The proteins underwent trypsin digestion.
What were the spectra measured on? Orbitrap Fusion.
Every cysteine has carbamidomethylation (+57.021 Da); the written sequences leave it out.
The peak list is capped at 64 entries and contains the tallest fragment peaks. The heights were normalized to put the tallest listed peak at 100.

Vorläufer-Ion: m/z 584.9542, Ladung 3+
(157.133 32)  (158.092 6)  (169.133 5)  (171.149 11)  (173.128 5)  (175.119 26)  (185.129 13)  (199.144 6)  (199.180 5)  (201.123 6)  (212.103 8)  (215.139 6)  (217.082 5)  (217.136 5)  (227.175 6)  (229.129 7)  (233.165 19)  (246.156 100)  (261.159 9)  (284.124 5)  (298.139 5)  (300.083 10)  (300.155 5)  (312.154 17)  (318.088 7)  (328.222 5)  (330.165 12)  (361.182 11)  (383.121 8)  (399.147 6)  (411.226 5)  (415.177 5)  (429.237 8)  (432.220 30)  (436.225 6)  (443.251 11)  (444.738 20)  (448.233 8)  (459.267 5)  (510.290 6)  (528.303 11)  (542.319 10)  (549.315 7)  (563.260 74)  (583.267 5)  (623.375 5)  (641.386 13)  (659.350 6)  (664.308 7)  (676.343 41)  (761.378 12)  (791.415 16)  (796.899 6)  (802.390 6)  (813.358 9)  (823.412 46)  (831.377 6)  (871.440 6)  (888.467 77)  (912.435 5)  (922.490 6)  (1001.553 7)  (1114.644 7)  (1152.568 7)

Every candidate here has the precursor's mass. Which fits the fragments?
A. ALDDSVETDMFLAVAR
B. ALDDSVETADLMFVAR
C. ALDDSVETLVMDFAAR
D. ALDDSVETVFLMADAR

Chosen: D (ALDDSVETVFLMADAR).

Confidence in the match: near certain, 99%
Assignments: 157.133: a2, 158.092: y1-17, 173.128: int. TV-28, 175.119: y1, 185.129: b2, 201.123: int. TV, 229.129: y2-17, 233.165: int. FL-28, 246.156: y2, 261.159: int. FL, 300.155: b3, 330.165: y6-17^2, 361.182: y3, 429.237: int. VETV, 432.220: y4, 563.260: y5, 583.267: b6-18, 676.343: y6, 813.358: b8-18, 823.412: y7, 831.377: b8, 912.435: b9-18, 922.490: y8, 1152.568: y10
Likely interfering peptide: VVDTLIIIPNQNLFR, 3+, precursor 585.68. Ions: 199.144: b2, 528.303: b5, 549.315: y4, 641.386: b6, 791.415: y6, 888.467: y7, 1001.553: y8, 1114.644: y9